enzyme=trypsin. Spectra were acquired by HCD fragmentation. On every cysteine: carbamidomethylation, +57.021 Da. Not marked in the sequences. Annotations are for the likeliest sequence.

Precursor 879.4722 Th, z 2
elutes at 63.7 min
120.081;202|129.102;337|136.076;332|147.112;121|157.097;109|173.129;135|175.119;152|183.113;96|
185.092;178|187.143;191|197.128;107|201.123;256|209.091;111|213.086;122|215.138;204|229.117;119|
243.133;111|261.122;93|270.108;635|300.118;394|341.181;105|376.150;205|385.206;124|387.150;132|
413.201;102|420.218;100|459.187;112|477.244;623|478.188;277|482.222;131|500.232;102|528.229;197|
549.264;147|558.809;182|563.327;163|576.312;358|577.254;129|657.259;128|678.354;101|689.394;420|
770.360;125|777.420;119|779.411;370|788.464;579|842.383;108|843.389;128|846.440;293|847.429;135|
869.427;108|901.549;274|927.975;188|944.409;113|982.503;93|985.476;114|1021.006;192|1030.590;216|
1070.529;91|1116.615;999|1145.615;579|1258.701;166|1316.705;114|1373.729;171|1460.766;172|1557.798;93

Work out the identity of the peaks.
* 173.129 = a2
* 175.119 = y1
* 183.113 = b2-H2O
* 201.123 = b2
* 300.118 = internal PSD
* 385.206 = b4
* 387.150 = internal SPSD
* 413.201 = internal PSDI
* 420.218 = y4
* 477.244 = y5
* 482.222 = b5-H2O
* 500.232 = b5
* 528.229 = internal PSDID
* 576.312 = y6
* 678.354 = y13-H2O++
* 689.394 = y7
* 779.411 = y15++
* 788.464 = y8
* 901.549 = y9
* 1030.590 = y10
* 1145.615 = y11
* 1258.701 = y12
* 1373.729 = y13
* 1460.766 = y14
* 1557.798 = y15

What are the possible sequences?
LSPSDIDEIVLVGGSTR
Conf.: confident

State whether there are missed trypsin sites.
It has none.